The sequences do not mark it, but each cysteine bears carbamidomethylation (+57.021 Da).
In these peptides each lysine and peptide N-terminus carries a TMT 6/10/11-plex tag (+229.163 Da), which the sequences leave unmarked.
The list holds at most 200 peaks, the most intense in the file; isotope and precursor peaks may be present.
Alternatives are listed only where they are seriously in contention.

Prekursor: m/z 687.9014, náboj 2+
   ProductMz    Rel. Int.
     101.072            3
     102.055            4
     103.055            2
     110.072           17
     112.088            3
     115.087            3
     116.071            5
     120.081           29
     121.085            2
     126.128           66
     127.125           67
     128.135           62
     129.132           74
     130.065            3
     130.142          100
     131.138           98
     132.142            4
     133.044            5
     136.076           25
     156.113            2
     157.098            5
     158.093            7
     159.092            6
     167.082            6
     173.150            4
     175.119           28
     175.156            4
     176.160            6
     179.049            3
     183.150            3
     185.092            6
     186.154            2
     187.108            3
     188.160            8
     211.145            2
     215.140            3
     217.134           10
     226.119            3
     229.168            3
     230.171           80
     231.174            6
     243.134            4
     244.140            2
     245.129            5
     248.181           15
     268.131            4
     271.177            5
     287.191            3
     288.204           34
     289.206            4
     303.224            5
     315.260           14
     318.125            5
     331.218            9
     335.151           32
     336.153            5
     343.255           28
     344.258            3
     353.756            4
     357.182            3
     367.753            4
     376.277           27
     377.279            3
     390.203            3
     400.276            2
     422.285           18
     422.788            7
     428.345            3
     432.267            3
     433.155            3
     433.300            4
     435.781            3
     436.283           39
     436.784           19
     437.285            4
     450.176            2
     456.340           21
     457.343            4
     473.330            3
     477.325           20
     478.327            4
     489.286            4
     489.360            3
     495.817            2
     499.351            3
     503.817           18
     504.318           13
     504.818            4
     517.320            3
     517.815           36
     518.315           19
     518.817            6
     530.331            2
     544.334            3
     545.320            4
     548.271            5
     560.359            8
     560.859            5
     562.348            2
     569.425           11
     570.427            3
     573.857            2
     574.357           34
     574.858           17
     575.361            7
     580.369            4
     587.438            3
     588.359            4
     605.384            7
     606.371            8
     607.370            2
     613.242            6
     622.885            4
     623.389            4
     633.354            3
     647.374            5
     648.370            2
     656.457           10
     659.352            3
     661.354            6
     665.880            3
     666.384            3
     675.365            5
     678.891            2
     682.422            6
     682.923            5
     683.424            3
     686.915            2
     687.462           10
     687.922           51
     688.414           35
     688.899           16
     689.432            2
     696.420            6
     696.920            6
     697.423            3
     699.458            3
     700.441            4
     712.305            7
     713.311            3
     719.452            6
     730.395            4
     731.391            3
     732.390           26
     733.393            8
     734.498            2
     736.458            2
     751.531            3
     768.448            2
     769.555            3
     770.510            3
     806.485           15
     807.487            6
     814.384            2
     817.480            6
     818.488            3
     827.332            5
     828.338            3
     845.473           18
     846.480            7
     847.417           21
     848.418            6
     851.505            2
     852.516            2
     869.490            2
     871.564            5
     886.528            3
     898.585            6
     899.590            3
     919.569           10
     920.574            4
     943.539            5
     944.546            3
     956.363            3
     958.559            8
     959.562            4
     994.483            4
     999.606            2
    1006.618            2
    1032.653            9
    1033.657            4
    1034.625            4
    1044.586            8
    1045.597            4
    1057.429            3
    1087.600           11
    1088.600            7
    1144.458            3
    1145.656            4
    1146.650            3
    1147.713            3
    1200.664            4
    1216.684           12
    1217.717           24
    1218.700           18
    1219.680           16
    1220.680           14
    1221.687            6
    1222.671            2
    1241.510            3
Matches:
- TTGWGILEIR | near certain, 99%
Calculated monoisotopic mass: 1373.7870 Da
Measured neutral mass: 1373.788 Da
Order not shown by the fragments: none
Fragment ions: imm E 102.06, imm R-NH3 112.09, reporter ion 126.13, reporter ion 127.13, reporter ion 128.14, reporter ion 129.13, reporter ion 130.14, reporter ion 131.14, reporter ion isotope 132.14, y1-NH3 158.09, imm W 159.09, y1 175.12, intact tag 230.17, intact tag isotope 231.17, y2-NH3 271.18, y2 288.20, y2 isotope 289.21, a1 303.22, b1 331.22, b2 432.27, b3 489.29, y4 530.33, a4 647.37, b4 675.37, precursor-H2O++ 678.89, y6-H2O 682.42, y6-H2O isotope 683.42, y6 700.44, b5 732.39, b5 isotope 733.39, a6 817.48, a6 isotope 818.49, b6 845.47, b6 isotope 846.48, y7-NH3 869.49, y8 943.54, y8 isotope 944.55, b7 958.56, b7 isotope 959.56, y9 1044.59, y9 isotope 1045.60, b8 1087.60, b8 isotope 1088.60
Apparently also in the isolation window: LLLSLETK (2+), giving y1 376.28, b2 456.34, y2 477.33, b3 569.43, y3 606.37, b4 656.46, y4 719.45, y5 806.49, b6 898.59, y6 919.57, y7 1032.65

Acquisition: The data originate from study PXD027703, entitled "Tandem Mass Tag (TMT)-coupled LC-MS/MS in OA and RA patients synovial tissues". Sample species: Homo sapiens. Recorded for this sample: run type: fraction series; material: synovial tissue; mixed groups: rheumatoid arthritis pools and osteoarthritis pools; extract: high pH reversed-phase peptide fraction. Digestion was done with trypsin. Recorded with HCD fragmentation (instrument: Q Exactive).